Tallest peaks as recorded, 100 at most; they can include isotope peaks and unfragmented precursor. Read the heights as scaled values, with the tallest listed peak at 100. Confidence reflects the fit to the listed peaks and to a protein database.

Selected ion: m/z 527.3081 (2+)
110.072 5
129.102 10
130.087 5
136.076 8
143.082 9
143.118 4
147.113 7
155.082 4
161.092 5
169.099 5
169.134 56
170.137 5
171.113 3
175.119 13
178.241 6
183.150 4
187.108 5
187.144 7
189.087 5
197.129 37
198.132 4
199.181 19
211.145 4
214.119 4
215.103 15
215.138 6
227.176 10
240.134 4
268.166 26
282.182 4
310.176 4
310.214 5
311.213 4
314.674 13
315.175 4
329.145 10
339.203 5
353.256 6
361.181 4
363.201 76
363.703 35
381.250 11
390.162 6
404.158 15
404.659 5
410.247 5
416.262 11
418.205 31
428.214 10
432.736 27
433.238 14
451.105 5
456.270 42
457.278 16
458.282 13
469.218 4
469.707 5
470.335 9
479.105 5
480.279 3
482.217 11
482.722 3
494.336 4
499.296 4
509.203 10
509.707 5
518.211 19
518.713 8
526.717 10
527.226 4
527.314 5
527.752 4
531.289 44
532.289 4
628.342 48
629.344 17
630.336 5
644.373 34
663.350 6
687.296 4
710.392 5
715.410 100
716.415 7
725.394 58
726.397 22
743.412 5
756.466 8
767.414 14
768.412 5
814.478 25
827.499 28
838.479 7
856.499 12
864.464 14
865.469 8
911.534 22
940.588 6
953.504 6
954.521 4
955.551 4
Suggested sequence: AAPVAILGGER
Reliability: high
Other candidates: none close
Theoretical neutral mass: 1052.5978 Da
Precursor mass error: +3.6 ppm
Matched intensity: 29%
Organism: Moorella thermoacetica
Matched peaks: 143.08 b2 | 175.12 y1 | 240.13 b3 | 268.17 int(APV) | 339.20 b4 | 361.18 y3 | 381.25 int(PVAI) | 418.21 y4 | 456.27 y9^2+ | 494.34 int(PVAIL) | 531.29 y5 | 532.29 y5 isotope | 644.37 y6 | 715.41 y7 | 716.42 y7 isotope | 814.48 y8 | 911.53 y9
Likely co-fragmented peptide: VDLPPDAVAR (2+, m/z 526.79): 215.10 b2 | 416.26 y4 | 628.34 y6 | 725.39 y7 | 838.48 y8 | 953.50 y9

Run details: Species of origin: Moorella thermoacetica ATCC 39073. Conditions of this sample: strain: ATCC 39073. The peptides come from proteins digested with trypsin. Fragmentation by HCD; spectra measured on Orbitrap Fusion Lumos.